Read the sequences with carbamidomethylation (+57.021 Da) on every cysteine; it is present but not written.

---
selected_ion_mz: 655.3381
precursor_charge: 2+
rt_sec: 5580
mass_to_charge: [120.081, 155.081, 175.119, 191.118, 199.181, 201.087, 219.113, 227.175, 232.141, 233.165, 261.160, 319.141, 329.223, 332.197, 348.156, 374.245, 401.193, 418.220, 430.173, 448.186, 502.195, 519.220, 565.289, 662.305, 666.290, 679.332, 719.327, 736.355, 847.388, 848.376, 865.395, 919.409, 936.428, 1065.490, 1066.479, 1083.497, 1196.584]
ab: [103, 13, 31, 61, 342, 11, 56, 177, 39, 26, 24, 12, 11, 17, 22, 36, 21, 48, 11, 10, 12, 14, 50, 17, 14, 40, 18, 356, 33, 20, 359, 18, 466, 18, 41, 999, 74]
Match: IIFAEGNFWGR
Est. probability: 0.99
Precursor mass error: +0.1 ppm | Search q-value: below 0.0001 | Observed mass: 1308.662 Da
Fragment assignments:
immonium F: 120.081
y1+: 175.119
internal FA-CO: 191.118
a2+: 199.181
internal AE: 201.087
internal FA: 219.113
b2+: 227.175
y2+: 232.141
internal IF-CO: 233.165
internal IF: 261.160
internal GNF: 319.141
internal IFA: 332.197
internal FAE: 348.156
b3+: 374.245
y3-NH3+: 401.193
y3+: 418.220
internal EGNF: 448.186
y4+: 565.289
y5-NH3+: 662.305
y5+: 679.332
y6-NH3+: 719.327
y6+: 736.355
y7-H2O+: 847.388
y7-NH3+: 848.376
y7+: 865.395
y8-NH3+: 919.409
y8+: 936.428
y9-H2O+: 1065.490
y9-NH3+: 1066.479
y9+: 1083.497
y10+: 1196.584

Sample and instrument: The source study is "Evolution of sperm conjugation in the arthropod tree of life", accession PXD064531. Sample conditions: organism: Cuerna striata; material: spermatostyles (pooled from several males); extract: SDS-PAGE gel slice, in-gel tryptic digest; fraction: gel slice 2. The protein sample was treated with trypsin for digestion. Measurements were performed with Orbitrap Fusion Lumos as the instrument.